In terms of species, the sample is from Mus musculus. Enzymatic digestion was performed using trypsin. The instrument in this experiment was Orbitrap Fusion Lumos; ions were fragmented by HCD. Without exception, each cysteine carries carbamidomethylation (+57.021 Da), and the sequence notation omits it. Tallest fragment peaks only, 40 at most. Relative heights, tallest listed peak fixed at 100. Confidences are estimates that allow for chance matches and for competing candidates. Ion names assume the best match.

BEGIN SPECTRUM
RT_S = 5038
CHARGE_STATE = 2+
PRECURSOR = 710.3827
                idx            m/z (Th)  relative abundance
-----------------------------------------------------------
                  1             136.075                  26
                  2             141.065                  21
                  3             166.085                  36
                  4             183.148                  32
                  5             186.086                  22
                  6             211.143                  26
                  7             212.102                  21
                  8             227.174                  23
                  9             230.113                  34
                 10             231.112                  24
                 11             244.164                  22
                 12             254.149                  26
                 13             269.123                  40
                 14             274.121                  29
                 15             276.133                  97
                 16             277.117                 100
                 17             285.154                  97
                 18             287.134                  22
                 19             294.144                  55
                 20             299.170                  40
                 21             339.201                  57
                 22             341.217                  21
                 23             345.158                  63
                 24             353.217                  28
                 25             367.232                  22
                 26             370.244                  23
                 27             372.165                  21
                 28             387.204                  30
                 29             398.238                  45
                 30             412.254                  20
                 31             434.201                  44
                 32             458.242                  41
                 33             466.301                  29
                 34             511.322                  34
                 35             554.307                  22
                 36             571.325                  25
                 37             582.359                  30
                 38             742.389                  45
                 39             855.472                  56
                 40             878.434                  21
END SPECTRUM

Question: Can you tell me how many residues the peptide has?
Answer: Its length is 13 residues.

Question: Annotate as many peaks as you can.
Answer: 277.117 is y2-NH3, 276.133 is y2-H2O, 285.154 is b3, 345.158 is int. LAC, 855.472 is b8, 294.144 is y2, 742.389 is b7, 398.238 is b4, 434.201 is y4-H2O, 458.242 is int. LLAC, 299.170 is int. GQL, 269.123 is int. GTQ-H2O, 166.085 is y1, 511.322 is b5, 387.204 is int. CLI, 582.359 is b6, 370.244 is a4, 287.134 is int. GTQ, 412.254 is int. GQLL

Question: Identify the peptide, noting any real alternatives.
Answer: {"VGQLLACLIGTQF": 0.99}

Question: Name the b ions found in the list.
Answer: b3, b4, b5, b6, b7 and b8.

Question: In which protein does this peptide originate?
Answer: Myeloperoxidase (Mpo, P11247), residues 631 to 643.

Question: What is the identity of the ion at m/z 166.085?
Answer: At m/z 166.085: y1, corresponding to the last residue (F), charge 1+.

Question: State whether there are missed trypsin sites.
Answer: Count: 0.